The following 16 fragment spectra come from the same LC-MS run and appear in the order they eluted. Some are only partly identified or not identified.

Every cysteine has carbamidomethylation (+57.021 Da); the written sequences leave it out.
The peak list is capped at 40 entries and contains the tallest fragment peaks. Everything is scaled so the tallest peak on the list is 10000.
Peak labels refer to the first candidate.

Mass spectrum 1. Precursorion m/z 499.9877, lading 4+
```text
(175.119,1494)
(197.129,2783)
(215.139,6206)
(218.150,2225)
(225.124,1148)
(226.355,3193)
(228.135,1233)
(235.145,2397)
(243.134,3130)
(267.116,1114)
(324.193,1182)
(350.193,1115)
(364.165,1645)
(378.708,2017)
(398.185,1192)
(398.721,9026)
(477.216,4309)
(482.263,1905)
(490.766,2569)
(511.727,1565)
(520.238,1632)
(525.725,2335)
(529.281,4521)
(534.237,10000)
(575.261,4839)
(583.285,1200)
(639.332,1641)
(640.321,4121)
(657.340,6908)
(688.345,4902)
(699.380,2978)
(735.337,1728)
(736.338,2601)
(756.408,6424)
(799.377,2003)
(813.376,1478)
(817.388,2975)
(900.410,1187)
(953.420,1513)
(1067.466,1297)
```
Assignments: 364.165 (y3); 575.261 (y6); 688.345 (y7); 817.388 (y8); 953.420 (b9); 477.216 (b9++); 1067.466 (b10); 534.237 (b10++); 799.377 (y8-H2O); 525.725 (b10-NH3++)
Top candidate: TGVHHYSGNNIELGT(-h2o)ACGK
Confidence in the match: tentative

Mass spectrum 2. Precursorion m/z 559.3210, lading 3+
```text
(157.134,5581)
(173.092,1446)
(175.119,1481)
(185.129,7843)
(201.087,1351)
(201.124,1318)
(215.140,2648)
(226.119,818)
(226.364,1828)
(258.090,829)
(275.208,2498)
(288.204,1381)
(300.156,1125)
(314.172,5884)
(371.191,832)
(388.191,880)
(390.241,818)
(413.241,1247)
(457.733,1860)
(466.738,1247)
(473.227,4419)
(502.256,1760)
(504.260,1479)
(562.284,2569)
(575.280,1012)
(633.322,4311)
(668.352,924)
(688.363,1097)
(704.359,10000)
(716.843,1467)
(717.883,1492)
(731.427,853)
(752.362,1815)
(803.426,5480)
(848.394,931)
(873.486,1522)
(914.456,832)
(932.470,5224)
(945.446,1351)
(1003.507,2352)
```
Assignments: 175.119 (y1); 504.260 (y4); 731.427 (y6); 668.352 (y12++); 717.883 (y13++)
Top candidate: KIVTSSETVVKPMTR
Confidence in the match: leaning

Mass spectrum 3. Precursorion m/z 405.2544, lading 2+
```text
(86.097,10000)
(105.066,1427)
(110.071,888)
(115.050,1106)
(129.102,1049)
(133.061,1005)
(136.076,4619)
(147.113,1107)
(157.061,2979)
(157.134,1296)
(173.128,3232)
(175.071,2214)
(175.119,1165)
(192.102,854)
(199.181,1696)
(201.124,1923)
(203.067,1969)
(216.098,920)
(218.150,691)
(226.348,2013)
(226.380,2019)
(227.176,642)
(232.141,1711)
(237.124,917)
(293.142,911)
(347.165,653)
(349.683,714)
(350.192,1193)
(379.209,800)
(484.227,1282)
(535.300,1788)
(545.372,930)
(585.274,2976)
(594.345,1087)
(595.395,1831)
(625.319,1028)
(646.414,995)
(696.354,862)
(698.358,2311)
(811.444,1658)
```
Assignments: no ion series assigned
Top candidate: no confident match

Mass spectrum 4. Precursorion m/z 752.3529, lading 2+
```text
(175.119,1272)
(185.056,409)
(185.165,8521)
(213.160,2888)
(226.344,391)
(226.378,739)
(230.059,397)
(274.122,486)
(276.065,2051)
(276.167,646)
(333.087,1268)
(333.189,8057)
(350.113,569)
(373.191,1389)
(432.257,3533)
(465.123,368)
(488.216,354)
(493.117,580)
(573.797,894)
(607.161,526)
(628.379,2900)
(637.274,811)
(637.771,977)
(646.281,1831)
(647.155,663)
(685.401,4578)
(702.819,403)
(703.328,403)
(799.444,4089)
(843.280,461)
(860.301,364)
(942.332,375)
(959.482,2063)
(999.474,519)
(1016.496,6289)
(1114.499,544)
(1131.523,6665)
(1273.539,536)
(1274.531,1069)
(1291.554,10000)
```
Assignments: 175.119 (y1); 276.167 (y2); 333.189 (y3); 432.257 (y4); 628.379 (y6); 685.401 (y7); 799.444 (y8); 959.482 (y9); 1016.496 (y10); 1131.523 (y11); 1291.554 (y12); 646.281 (y12++); 702.819 (y13++); 213.160 (b2); 373.191 (b3); 488.216 (b4); 999.474 (y10-NH3); 1114.499 (y11-NH3); 1273.539 (y12-H2O); 1274.531 (y12-NH3); 637.274 (y12-H2O++); 637.771 (y12-NH3++); 185.165 (a2); 274.122 (int(IC)); 276.065 (int(CD)); 333.087 (int(CDG)); 493.117 (int(CDGC))
Top candidate: VICDGCNGPVVGTR
Confidence in the match: confident
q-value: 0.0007 | Cleavage: one end was not made by the enzyme

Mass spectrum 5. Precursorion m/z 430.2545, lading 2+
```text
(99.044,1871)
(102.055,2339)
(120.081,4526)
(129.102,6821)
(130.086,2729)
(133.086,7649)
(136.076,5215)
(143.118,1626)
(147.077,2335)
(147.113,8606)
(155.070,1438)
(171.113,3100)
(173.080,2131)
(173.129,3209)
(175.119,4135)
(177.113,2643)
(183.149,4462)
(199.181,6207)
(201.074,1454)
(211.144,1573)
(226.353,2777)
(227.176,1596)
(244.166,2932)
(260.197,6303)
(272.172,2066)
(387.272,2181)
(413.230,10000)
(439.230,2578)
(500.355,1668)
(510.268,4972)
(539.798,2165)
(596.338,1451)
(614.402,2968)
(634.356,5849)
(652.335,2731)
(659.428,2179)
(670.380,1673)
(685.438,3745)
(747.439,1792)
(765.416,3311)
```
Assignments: 175.119 (y1); 387.272 (y3); 500.355 (y4); 614.402 (y5); 685.438 (y6); 147.077 (a2)
Top candidate: SSANLLVR
Confidence in the match: fairly confident
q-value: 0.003 | Cleavage: one end was not made by the enzyme

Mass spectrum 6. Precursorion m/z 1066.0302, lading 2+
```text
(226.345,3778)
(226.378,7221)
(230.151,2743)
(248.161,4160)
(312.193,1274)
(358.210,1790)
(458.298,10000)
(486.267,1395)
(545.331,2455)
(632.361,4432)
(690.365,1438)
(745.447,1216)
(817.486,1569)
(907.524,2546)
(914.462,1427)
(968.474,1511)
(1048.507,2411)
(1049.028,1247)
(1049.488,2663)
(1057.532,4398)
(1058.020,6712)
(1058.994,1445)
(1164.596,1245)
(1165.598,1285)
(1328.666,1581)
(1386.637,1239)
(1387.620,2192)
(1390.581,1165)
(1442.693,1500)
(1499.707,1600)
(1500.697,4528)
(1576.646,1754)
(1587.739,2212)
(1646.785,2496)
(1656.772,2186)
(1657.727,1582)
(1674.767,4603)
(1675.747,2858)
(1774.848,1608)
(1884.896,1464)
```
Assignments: 248.161 (y2); 458.298 (y4); 545.331 (y5); 632.361 (y6); 745.447 (y7); 1164.596 (y11); 230.151 (b2); 358.210 (b3); 486.267 (b4); 690.365 (b6); 1499.707 (b13); 1884.896 (y17-NH3); 1057.532 (precursor-NH3++); 312.193 (int(PLT)); 1165.598 (y11 isotope)
Top candidate: SK(me)QQGFNYCTSAISSPLTK
Confidence in the match: fairly confident
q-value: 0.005

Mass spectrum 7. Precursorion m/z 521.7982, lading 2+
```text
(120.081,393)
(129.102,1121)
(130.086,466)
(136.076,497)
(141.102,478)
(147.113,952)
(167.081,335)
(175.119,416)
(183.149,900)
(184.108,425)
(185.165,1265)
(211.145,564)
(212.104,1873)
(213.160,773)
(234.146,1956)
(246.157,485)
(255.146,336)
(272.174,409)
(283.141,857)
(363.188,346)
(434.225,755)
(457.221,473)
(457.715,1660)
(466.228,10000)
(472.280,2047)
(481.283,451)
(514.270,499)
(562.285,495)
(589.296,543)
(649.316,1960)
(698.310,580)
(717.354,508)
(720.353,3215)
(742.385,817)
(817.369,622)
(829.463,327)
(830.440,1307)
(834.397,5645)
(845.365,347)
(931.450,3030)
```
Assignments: 175.119 (y1); 246.157 (y2); 717.354 (y6); 830.440 (y7); 213.160 (b2); 457.221 (y4-H2O); 185.165 (a2)
Top candidate: VILEIDNAR
Confidence in the match: doubtful
Competing matches: IVLQIDN(deam)AR [doubtful]
More than one peptide fits the precursor and some of the fragments.

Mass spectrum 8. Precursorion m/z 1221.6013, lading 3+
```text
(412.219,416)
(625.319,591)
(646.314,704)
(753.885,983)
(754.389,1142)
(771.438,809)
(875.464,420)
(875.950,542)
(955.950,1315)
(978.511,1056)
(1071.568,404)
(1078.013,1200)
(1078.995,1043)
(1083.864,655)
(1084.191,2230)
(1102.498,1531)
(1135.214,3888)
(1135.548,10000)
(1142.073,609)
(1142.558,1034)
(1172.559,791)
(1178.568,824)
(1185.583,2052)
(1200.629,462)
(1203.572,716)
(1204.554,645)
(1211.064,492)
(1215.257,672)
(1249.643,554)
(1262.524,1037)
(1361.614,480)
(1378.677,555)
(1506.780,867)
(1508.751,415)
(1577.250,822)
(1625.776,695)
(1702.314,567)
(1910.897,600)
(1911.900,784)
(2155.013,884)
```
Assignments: 646.314 (y6); 1102.498 (y10); 1262.524 (y11); 1361.614 (y12); 1910.897 (y18); 955.950 (y18++); 2155.013 (y20); 1078.013 (y20++); 1142.073 (y21++); 1702.314 (y33++); 1135.214 (y33+++); 412.219 (b4); 1378.677 (b14); 1506.780 (b15); 753.885 (b15++); 875.950 (b17++); 1215.257 (precursor-NH3+++); 754.389 (b15++ isotope); 1135.548 (y33+++ isotope); 1911.900 (y18 isotope)
Top candidate: KEPGPPGGSSSFLHKPFPGGPLQVCPQACPSASER via the M+2 peak
Confidence in the match: fairly confident
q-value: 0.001

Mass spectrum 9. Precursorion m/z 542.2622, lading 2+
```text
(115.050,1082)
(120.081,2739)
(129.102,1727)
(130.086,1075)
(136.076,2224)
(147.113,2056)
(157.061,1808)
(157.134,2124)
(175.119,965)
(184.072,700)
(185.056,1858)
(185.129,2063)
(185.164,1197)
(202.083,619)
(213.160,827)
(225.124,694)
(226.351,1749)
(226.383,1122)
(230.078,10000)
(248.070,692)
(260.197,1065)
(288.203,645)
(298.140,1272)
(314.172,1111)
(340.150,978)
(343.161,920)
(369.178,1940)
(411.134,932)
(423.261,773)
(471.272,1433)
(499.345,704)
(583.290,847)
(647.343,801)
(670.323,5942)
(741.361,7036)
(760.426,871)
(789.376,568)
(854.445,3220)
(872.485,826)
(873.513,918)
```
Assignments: 147.113 (y1); 260.197 (y2); 423.261 (y3); 583.290 (y4); 670.323 (y5); 741.361 (y6); 854.445 (y7); 230.078 (b2); 343.161 (b3); 129.102 (y1-H2O); 130.086 (y1-NH3); 202.083 (a2); 157.134 (int(LA-CO)); 185.129 (int(LA)); 248.070 (int(SC)); 411.134 (int(SCY)); 136.076 (imm(Y))
Top candidate: NN(deam)LASCYLK
Confidence in the match: tentative
Competing matches: N(deam)NLASCYLK [tentative]
These differ only in where the modification sits.

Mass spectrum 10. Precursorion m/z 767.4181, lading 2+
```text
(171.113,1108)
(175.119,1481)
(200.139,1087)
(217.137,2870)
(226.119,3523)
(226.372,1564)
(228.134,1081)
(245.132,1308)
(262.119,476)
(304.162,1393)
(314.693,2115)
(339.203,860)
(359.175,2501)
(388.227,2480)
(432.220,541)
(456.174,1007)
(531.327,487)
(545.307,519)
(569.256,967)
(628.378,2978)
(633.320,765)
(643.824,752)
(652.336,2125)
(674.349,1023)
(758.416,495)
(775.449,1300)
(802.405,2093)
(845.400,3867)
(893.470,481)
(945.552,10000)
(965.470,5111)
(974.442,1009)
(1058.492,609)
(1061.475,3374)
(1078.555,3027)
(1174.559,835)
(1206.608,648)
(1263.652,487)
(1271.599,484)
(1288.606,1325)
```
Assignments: 175.119 (y1); 893.470 (y7); 1263.652 (y11); 758.416 (precursor-NH3++)
Top candidate: LRDAAIVIQCAFR via the M+1 peak
Confidence in the match: tentative

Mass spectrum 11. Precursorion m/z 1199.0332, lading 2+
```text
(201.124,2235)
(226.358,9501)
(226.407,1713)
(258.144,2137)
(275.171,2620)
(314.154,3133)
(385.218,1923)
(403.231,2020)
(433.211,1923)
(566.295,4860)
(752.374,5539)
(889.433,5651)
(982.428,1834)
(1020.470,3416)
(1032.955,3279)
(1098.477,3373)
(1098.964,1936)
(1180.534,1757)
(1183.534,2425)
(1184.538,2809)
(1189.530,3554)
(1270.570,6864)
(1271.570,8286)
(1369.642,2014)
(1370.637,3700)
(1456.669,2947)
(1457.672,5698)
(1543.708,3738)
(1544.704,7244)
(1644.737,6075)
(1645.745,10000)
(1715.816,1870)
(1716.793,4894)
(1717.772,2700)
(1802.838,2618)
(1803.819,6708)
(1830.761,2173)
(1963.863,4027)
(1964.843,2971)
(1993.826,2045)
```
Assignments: 275.171 (y2); 403.231 (y3); 566.295 (y4); 752.374 (y5); 889.433 (y6); 1020.470 (y7); 1183.534 (y8); 1270.570 (y9); 1369.642 (y10); 1456.669 (y11); 1543.708 (y12); 1098.964 (y18++); 201.124 (b2); 258.144 (y2-NH3); 385.218 (y3-H2O); 1184.538 (y8 isotope); 1271.570 (y9 isotope)
Top candidate: VTM(ox)TCSASSSVSYMHWYQQK
Confidence in the match: fairly confident

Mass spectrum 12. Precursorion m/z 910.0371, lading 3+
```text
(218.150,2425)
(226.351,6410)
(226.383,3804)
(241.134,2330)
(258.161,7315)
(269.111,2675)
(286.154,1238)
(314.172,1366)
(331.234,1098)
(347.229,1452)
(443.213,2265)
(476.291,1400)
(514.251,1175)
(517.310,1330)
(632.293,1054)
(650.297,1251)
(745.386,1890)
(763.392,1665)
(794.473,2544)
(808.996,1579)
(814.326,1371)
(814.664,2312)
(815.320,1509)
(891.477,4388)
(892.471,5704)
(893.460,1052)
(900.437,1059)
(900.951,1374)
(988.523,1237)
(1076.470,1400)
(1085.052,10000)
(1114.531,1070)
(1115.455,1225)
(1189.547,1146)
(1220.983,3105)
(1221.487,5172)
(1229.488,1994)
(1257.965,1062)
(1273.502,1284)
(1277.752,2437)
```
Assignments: 218.150 (y2); 331.234 (y3); 517.310 (y4); 1220.983 (y19++); 814.326 (y19+++); 286.154 (b2); 1221.487 (b10); 258.161 (a2); 814.664 (y19+++ isotope)
Top candidate: WVPDHMASHCYNCDCEFWLAK via the M+2 peak
Confidence in the match: leaning
Competing matches: WVPDHMASHCYN(deam)CDCEFWLAK via the M+1 peak [doubtful]
Deamidation and a 13C precursor both add about 1 Da.

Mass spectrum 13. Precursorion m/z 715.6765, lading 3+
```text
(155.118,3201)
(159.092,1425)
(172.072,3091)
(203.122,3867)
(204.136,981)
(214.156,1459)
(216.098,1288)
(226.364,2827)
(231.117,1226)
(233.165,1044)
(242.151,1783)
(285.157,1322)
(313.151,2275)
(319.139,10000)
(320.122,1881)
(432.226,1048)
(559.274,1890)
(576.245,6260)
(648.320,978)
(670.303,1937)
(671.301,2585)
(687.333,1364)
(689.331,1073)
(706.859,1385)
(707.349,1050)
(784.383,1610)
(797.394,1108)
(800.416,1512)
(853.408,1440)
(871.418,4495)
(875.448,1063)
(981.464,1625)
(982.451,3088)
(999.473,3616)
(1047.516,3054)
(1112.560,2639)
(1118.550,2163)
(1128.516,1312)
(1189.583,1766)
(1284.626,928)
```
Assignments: 204.136 (y2); 576.245 (y5); 689.331 (y6); 231.117 (b2); 1128.516 (b10); 203.122 (a2)
Top candidate: VMAEANHFIDLSQIPCN(deam)GK
Confidence in the match: tentative

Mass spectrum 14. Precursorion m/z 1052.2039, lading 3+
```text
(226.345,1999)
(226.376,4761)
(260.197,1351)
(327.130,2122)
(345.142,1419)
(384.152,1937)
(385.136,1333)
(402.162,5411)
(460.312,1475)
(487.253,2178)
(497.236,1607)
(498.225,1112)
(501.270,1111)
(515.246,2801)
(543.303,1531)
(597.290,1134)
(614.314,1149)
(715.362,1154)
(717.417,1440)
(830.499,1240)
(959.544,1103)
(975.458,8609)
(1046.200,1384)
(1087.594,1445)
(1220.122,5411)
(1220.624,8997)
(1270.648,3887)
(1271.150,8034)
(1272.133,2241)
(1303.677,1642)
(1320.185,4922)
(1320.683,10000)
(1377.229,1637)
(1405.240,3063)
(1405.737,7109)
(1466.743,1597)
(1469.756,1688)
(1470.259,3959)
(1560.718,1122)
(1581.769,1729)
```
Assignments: 260.197 (y2); 460.312 (y4); 717.417 (y6); 830.499 (y7); 959.544 (y8); 1087.594 (y9); 1303.677 (y11); 1466.743 (y12); 1581.769 (y13); 1220.122 (y20++); 1270.648 (y21++); 1320.185 (y22++); 1405.240 (y24++); 1469.756 (y25++); 345.142 (b3); 402.162 (b4); 515.246 (b5); 614.314 (b6); 715.362 (b7); 327.130 (b3-H2O); 384.152 (b4-H2O); 385.136 (b4-NH3); 497.236 (b5-H2O); 498.225 (b5-NH3); 597.290 (b6-NH3); 487.253 (a5); 1046.200 (precursor-NH3+++); 1220.624 (y20++ isotope); 1271.150 (y21++ isotope); 1320.683 (y22++ isotope); 1405.737 (y24++ isotope); 1470.259 (y25++ isotope)
Top candidate: NTEGIVTPVFKEEKDYSEQEIQESIIK via the M+1 peak
Confidence in the match: confident
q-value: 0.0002

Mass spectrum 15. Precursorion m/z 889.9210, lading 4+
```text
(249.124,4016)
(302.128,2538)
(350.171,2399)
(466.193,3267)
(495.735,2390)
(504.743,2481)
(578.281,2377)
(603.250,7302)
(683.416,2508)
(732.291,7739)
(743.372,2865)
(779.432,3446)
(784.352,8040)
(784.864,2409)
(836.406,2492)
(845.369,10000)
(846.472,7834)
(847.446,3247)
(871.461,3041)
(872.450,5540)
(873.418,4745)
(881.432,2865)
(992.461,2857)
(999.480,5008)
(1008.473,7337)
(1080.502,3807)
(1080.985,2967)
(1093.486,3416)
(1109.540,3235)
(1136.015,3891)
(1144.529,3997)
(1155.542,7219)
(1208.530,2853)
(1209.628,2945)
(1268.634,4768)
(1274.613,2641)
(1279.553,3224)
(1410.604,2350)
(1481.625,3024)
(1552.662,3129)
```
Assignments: no ion series assigned
Top candidate: no peptide assigned

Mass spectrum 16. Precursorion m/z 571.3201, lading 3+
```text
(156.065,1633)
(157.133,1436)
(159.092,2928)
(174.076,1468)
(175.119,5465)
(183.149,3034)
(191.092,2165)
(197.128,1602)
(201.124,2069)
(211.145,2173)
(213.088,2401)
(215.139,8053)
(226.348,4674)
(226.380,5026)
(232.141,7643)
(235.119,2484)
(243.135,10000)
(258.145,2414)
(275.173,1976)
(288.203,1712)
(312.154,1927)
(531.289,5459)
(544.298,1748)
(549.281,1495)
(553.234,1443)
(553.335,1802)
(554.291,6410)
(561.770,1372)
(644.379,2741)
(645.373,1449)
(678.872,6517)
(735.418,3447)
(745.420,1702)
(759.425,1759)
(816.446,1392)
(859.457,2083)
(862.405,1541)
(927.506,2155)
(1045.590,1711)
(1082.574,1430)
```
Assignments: 275.173 (y2); 816.446 (y7); 1045.590 (y9); 678.872 (y12++); 735.418 (y13++); 243.135 (b2); 258.145 (y2-NH3); 215.139 (a2); 312.154 (int(PDV))
Top candidate: LELPDVTKEDLAIQK
Confidence in the match: fairly confident
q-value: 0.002 | Cleavage: one end was not made by the enzyme

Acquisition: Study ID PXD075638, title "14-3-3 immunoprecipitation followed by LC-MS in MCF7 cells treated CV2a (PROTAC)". The material is from Homo sapiens. The study tests whether a molecular glue-based PROTAC (CV2a), linking a 14-3-3/ERα stabilizer to a VHL ligand, stabilizes the 14-3-3/ERα complex in cells. MCF7 cells were treated with vehicle (DMSO) or 10 µM CV2a for 6 or 24 h, and endogenous 14-3-3 was immunoprecipitated and its interactors were profiled by label-free LC-MS/MS. Sample conditions: strain: MCF7; material: cells; extract: pan-14-3-3 immunoprecipitation. Digestion enzyme: trypsin. Tandem mass spectra were obtained on Orbitrap Exploris 480 by means of HCD fragmentation.